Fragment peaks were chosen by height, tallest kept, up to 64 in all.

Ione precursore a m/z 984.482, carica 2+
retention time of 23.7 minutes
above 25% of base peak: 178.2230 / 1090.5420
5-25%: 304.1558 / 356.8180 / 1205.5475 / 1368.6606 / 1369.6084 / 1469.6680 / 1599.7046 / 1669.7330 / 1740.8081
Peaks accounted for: 304.16 -> y2, 1090.54 -> y10, 1205.55 -> y11, 1469.67 -> y13, 1669.73 -> y15, 1740.81 -> y16
Best match: KVAAETYDGTAELSVEER (90%)
Mods: none; Theoretical neutral mass: 1966.9484 Da; Intensity explained: 39%; Bonds covered: 6 of 17; Protein match: Uncharacterized protein (I4F81_000679, A0ACC3BJY4); Location: 263-280; Order taken from the database: K1-V2, A4-E5, T6-Y7, G9-E16, E17-R18

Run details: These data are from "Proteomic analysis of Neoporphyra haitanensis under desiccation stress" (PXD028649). Sample organism: Pyropia haitanensis. Experimental condition: material: thalli; treatment: hydrated (control). The proteins had been digested by trypsin. Spectra from Orbitrap Fusion Lumos, fragmentation method HCD.